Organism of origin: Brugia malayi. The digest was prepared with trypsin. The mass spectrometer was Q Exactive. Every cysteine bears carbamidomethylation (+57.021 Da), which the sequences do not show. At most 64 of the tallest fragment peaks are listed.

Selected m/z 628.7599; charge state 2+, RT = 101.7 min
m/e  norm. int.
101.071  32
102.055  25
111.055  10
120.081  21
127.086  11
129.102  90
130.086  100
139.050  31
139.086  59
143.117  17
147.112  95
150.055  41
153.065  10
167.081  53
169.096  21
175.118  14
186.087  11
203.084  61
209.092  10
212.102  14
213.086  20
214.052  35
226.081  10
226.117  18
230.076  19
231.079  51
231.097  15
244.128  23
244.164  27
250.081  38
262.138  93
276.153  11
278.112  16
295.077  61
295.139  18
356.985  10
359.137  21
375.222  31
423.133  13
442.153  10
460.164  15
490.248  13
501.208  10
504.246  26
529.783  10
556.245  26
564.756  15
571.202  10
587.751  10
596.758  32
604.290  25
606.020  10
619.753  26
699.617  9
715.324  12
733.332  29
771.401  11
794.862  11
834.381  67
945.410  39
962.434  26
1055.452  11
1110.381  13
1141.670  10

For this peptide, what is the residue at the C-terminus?
K = lysine.

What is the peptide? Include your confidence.
M[+15.9949]M[+15.9949]QTENDLDK
Conf.: firm

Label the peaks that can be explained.
101.071 is immonium Q, 102.055 is immonium E, 129.102 is y_1-H2O+, 130.086 is y_1-NH3+, 147.112 is y_1+, 231.079 is b_2-CH4SO+, 244.128 is y_2-H2O+, 262.138 is y_2+, 295.077 is b_2+, 359.137 is b_3-CH4SO+, 375.222 is y_3+, 423.133 is b_3+, 460.164 is internal TEND, 490.248 is y_4+, 596.758 is p-CH4SO++, 604.290 is y_5+, 619.753 is p-H2O++, 715.324 is y_6-H2O+, 733.332 is y_6+, 834.381 is y_7+, 945.410 is y_8-NH3+, 962.434 is y_8+

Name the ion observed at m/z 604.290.
For m/z 604.290, the assignment is y_5+: the last 5 residues (NDLDK), charge 1+.

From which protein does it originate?
Tropomyosin, putative (Bm1_01235, A8NF40), residues 35 to 44; the same sequence is also encoded elsewhere (other genes: 1).

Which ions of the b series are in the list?
b2 and b3.